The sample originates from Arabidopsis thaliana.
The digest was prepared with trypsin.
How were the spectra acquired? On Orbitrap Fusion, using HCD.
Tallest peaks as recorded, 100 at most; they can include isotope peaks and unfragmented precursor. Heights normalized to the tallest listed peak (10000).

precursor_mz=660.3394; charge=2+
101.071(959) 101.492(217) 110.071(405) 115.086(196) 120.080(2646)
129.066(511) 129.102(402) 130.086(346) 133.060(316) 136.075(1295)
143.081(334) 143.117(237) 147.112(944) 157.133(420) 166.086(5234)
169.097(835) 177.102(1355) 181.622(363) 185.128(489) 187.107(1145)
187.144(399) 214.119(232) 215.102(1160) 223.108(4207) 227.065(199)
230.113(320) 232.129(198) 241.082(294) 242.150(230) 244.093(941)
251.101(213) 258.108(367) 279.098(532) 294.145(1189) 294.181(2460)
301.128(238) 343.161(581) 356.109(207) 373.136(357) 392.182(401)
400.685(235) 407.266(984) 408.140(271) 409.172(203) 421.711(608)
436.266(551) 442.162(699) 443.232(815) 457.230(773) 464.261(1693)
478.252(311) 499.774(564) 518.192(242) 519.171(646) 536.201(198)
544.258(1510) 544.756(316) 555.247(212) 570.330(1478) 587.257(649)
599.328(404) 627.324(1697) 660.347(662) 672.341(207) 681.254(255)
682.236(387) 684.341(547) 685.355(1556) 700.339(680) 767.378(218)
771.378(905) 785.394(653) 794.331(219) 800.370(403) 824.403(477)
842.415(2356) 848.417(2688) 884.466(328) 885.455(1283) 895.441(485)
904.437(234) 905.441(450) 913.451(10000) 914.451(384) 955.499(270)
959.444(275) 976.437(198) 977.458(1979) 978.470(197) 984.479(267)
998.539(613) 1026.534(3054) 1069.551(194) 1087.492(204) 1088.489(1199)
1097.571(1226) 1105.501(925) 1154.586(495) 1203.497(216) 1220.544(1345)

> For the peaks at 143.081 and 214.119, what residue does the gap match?
The interval measures 71.038 and matches alanine (A), residue mass 71.037.

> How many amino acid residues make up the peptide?
Length: 14 residues.

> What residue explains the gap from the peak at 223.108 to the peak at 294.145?
The gap comes to 71.037. The residue that fits is alanine (A), residue mass 71.037.

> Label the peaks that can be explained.
ion	m/z
y1	166.086
y2	223.108
y3	294.145
b2	143.081
b3	214.119
b5	464.261
b6	627.324
b7	684.341
b8	785.394
b9	842.415
b9^2	421.711
b10	913.451
b10^2	457.230
b11	1026.534
b12	1097.571
b13	1154.586
b8-H2O	767.378
b9-H2O	824.403
b10-H2O	895.441
a2	115.086
a5	436.266
a6	599.328
a10	885.455
a11	998.539
internal GA-CO	101.071
internal GA	129.066
internal AI-CO	157.133
internal AI	185.128
internal TGA	230.113
internal GAI	242.150
internal HY	301.128
H immonium	110.071
F immonium	120.080
Y immonium	136.075
b10 13C	914.451

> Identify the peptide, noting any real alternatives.
AAAIHYGTGAIAGF
Match probability: 0.99

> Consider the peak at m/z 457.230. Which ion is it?
The ion b10^2 accounts for m/z 457.230: the first 10 residues (AAAIHYGTGA), charge 2+.

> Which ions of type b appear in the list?
b2, b3, b5, b6, b7, b8, b9, b10, b11, b12 and b13.